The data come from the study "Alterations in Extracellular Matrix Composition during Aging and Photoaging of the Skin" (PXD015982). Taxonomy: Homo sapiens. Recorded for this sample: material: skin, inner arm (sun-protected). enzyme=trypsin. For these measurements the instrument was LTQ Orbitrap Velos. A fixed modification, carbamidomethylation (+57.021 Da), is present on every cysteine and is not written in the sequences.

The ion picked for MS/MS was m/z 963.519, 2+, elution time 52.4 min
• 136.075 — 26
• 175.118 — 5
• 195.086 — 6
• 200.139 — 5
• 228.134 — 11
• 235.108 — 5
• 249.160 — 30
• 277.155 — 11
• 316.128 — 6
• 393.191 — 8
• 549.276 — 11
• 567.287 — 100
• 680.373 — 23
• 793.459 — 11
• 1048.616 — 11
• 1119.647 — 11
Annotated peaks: 136.075 (immonium Y), 195.086 (internal GH), 228.134 (internal VAG), 249.160 (a2+), 277.155 (b2+), 549.276 (y5-H2O+), 567.287 (y5+), 680.373 (y6+), 793.459 (y7+), 1048.616 (y10+), 1119.647 (y11+)
Shortlist: {"YLEGTGSVAGVVLLPEGHK": "90%"}
Molecular formula: C87H140N22O27 | Intensity explained: 89% | Backbone bonds with an ion: 6 of 18 | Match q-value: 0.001 | Organism: Homo sapiens